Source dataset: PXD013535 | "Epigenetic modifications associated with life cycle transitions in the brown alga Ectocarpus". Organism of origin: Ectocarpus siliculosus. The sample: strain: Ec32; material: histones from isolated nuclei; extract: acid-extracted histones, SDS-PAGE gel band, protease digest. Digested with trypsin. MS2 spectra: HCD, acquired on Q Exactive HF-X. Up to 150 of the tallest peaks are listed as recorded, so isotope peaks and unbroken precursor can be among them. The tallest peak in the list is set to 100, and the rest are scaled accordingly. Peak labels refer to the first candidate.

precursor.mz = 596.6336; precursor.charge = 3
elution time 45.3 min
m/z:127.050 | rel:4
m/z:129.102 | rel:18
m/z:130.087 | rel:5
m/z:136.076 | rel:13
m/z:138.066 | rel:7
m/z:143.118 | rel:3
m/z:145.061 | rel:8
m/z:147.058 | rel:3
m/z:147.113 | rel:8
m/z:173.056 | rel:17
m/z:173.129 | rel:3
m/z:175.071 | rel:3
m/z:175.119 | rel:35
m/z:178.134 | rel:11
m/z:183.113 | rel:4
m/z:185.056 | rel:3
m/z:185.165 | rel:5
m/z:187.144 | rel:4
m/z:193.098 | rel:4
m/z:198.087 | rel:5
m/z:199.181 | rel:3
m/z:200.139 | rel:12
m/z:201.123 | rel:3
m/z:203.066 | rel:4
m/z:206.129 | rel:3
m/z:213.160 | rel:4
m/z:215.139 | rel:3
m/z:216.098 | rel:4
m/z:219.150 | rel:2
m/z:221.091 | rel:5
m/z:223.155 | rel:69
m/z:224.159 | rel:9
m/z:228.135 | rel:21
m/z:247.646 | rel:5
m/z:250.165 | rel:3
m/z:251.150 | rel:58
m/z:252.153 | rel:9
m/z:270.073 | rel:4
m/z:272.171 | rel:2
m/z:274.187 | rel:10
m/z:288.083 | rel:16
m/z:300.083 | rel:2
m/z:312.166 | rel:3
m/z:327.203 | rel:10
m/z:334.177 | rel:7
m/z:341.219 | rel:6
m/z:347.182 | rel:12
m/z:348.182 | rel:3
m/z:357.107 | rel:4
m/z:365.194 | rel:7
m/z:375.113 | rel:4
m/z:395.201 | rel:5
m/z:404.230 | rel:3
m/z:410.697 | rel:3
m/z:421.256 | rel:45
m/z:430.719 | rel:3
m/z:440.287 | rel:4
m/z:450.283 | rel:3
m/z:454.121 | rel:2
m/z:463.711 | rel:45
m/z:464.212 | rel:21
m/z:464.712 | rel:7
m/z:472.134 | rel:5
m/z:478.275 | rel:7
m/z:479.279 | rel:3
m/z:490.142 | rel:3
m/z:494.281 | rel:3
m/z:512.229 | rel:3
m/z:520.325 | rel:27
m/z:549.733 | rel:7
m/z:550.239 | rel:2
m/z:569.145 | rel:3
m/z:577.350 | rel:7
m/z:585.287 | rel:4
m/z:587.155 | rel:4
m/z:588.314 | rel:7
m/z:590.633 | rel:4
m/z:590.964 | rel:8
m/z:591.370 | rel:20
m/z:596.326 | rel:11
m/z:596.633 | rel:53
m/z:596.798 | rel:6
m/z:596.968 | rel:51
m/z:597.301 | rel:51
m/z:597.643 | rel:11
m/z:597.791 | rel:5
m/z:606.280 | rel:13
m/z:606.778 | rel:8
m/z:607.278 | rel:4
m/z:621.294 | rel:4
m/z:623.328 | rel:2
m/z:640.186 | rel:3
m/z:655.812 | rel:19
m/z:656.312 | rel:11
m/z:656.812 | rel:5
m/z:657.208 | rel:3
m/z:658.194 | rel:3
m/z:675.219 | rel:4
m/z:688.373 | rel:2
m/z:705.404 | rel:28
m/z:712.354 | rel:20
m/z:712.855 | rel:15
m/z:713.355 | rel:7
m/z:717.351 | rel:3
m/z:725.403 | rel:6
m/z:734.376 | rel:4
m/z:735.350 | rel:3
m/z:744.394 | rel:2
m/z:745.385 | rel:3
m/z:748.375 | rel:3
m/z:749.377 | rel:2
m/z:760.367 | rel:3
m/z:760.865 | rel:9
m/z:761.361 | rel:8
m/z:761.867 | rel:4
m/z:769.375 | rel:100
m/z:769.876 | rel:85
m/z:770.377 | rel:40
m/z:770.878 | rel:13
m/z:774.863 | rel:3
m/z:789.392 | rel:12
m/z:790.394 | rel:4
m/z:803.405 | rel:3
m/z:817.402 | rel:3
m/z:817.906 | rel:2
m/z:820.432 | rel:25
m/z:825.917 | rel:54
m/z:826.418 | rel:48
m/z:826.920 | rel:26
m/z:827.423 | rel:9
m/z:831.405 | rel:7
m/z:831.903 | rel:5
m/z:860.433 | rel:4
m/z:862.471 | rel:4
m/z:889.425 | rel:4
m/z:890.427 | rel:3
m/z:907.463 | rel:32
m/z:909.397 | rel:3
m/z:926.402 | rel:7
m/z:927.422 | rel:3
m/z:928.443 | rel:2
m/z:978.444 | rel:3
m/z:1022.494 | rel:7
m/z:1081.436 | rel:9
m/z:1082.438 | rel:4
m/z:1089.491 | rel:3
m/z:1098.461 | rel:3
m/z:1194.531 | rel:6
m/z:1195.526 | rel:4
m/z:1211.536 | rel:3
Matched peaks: imm. Y 136.076 | internal GD-CO 145.061 | internal GD 173.056 | y(1) 175.119 | internal LV-CO 185.165 | internal LN-CO 200.139 | internal LV 213.160 | a(2) 223.155 | a(2) M+1 224.159 | internal LN 228.135 | y(3)++ 247.646 | b(2) 251.150 | b(2) M+1 252.153 | y(4)++ 312.166 | internal NLV 327.203 | internal LNL 341.219 | b(3)-H2O 347.182 | b(3)-H2O M+1 348.182 | b(3) 365.194 | internal LNLV 440.287 | a(4) 450.283 | y(6)++ 463.711 | y(6)++ M+1 464.212 | y(6)++ M+2 464.712 | b(4) 478.275 | b(4) M+1 479.279 | y(3) 494.281 | y(8)++ 549.733 | y(8)++ M+1 550.239 | b(5) 577.350 | precursor-H2O+++ 590.633 | precursor-NH3+++ 590.964 | precursor+++ 596.633 | precursor+++ M+1 596.968 | precursor+++ M+2 597.301 | y(9)++ 606.280 | y(9)++ M+1 606.778 | y(9)++ M+2 607.278 | y(4) 623.328 | y(10)++ 655.812 | y(10)++ M+1 656.312 | y(10)++ M+2 656.812 | y(11)++ 712.354 | y(11)++ M+1 712.855 | y(11)++ M+2 713.355 | y(5)-NH3 735.350 | y(12)-H2O++ 760.367 | y(12)-NH3++ 760.865 | y(12)-NH3++ M+1 761.361 | y(12)-NH3++ M+2 761.867 | y(12)++ 769.375 | y(12)++ M+1 769.876 | y(12)++ M+2 770.377 | y(12)++ M+3 770.878 | y(13)-NH3++ 817.402 | y(13)-NH3++ M+1 817.906 | y(13)++ 825.917 | y(13)++ M+1 826.418 | y(13)++ M+2 826.920 | y(13)++ M+3 827.423 | b(8) 862.471 | y(6)-NH3 909.397 | y(6) 926.402 | y(8)-NH3 1081.436 | y(8)-NH3 M+1 1082.438 | y(8) 1098.461 | y(9)-NH3 1194.531 | y(9)-NH3 M+1 1195.526 | y(9) 1211.536
Assignment: HLNLVLGDC(pam)EEYRR - 75%
Precursor neutral mass: 1786.879 Da